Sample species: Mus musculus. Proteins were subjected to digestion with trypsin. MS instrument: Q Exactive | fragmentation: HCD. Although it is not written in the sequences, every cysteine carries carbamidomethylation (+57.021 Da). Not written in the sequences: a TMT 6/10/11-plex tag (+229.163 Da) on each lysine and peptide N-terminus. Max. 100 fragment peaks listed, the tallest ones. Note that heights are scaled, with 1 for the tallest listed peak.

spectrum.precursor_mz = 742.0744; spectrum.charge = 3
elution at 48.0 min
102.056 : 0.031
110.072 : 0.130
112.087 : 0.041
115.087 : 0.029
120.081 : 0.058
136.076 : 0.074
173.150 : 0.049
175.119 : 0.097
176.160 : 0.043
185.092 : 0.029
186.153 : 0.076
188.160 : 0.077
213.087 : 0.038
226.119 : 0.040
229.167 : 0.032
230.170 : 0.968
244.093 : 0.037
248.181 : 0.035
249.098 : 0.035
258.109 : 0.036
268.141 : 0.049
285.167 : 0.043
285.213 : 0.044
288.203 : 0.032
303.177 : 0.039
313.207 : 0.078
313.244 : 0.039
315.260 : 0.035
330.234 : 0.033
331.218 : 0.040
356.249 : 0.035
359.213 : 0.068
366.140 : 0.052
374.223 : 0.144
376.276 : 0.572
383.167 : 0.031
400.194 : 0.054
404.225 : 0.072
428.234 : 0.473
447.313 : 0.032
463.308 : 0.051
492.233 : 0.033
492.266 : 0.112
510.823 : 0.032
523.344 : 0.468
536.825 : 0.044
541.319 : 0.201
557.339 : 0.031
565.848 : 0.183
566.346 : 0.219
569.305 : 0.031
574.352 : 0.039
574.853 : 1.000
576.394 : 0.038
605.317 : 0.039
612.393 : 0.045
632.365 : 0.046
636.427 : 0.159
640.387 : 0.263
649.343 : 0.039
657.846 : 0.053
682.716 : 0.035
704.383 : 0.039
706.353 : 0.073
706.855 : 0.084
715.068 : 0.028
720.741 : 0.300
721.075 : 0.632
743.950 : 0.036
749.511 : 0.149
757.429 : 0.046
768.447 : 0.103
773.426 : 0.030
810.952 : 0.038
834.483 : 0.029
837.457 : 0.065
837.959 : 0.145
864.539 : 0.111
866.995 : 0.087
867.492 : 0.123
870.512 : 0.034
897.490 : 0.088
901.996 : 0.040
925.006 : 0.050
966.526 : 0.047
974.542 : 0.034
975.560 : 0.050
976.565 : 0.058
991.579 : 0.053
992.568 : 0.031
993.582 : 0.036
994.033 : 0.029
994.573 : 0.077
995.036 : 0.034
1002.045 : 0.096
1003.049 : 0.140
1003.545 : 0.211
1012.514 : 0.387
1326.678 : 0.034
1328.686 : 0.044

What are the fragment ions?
[(376.276, "y1"), (523.344, "y2"), (636.427, "y3"), (749.511, "y4"), (864.539, "y5"), (510.823, "y6++"), (574.853, "y7++"), (632.365, "y8++"), (866.995, "y12++"), (492.233, "b2"), (605.317, "b3"), (704.383, "b4"), (565.848, "y7-H2O++"), (566.346, "y7-NH3++"), (428.234, "b2-CH4SO"), (541.319, "b3-CH4SO"), (640.387, "b4-CH4SO"), (768.447, "b5-CH4SO"), (897.490, "b6-CH4SO"), (1012.514, "b7-CH4SO"), (720.741, "precursor-CH4SO+++"), (400.194, "int DQR"), (102.056, "imm E"), (112.087, "imm R-NH3"), (120.081, "imm F"), (230.170, "tag ion"), (721.075, "precursor-CH4SO+++ 13C"), (867.492, "y12++ 13C")]

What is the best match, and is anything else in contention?
M(ox)DLVQEDQRDLIFK 99%

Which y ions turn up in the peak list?
y1, y2, y3, y4, y5, y6, y7, y8 and y12.

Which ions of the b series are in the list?
b2, b3 and b4.

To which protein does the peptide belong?
Ras-related GTP-binding protein A (Rraga, Q80X95), residues 129 to 142 (shared; other genes: 1).

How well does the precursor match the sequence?
Error +1.7 ppm vs. calculated m/z 742.0731.